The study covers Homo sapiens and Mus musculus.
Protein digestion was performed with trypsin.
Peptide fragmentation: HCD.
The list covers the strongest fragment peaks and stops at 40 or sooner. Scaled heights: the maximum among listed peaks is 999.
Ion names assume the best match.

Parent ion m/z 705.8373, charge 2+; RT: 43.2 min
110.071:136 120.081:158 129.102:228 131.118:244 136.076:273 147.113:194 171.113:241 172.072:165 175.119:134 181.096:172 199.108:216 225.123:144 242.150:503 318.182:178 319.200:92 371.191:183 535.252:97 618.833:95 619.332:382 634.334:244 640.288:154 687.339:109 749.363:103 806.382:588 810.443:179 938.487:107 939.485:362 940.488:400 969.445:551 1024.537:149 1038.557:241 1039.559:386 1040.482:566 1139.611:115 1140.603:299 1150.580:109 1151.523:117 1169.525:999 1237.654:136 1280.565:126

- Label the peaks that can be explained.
  136.076 is Y immonium, 171.113 is int(GL), 175.119 is y1, 225.123 is b2-NH3, 242.150 is b2, 371.191 is b3, 634.334 is y6, 640.288 is y12-H2O²⁺, 749.363 is y7, 806.382 is y8, 969.445 is y9, 1040.482 is y10, 1151.523 is y11-H2O, 1169.525 is y11, 1280.565 is y12-NH3

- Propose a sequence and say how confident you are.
  IQEAYGDVSGLCR (very high, 99%)

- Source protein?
  Calcium-transporting ATPase (Atp2b3, Q0VF55, Mus musculus), residues 49 to 61.